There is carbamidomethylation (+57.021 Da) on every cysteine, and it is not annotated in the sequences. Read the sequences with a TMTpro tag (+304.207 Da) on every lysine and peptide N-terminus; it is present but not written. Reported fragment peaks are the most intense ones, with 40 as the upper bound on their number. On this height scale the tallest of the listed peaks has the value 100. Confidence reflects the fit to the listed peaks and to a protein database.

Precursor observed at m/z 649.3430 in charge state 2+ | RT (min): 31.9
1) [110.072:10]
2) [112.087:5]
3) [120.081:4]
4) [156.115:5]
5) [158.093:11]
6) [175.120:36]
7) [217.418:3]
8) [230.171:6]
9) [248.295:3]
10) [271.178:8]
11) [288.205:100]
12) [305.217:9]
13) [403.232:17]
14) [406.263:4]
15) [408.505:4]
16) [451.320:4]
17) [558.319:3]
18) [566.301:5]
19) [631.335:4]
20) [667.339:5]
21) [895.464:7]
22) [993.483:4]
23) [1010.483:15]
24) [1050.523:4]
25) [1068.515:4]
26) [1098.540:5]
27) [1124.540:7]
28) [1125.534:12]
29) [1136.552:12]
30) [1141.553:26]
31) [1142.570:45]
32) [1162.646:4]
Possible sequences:
1) TCTLDDLR - 99%
Modified residues: only the fixed ones; Formula: C47[13C]7H93N13[15N]2O19S; Calculated monoisotopic mass: 1296.6668 Da; Precursor error: +3.5 ppm; Intensity explained: 57%; Bond coverage: 6 of 7; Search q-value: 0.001; Neutral mass: 1296.671 Da; Order taken from the database: L4-D5
Assignments: imm. R-17 at 112.087; y1-17 at 158.093; y1 at 175.120; y2-17 at 271.178; y2 at 288.205; intact tag at 305.217; y3 at 403.232; b1 at 406.263; b2 at 566.301; b3 at 667.339; b5 at 895.464; b6 at 1010.483

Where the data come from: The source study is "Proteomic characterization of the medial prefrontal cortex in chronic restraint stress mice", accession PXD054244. Species sampled: Mus musculus. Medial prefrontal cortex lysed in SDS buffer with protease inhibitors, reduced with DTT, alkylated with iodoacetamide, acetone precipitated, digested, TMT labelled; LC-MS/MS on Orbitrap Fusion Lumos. The sample: material: medial prefrontal cortex. Proteins were subjected to digestion with trypsin. Note that the instrument was Orbitrap Fusion Lumos.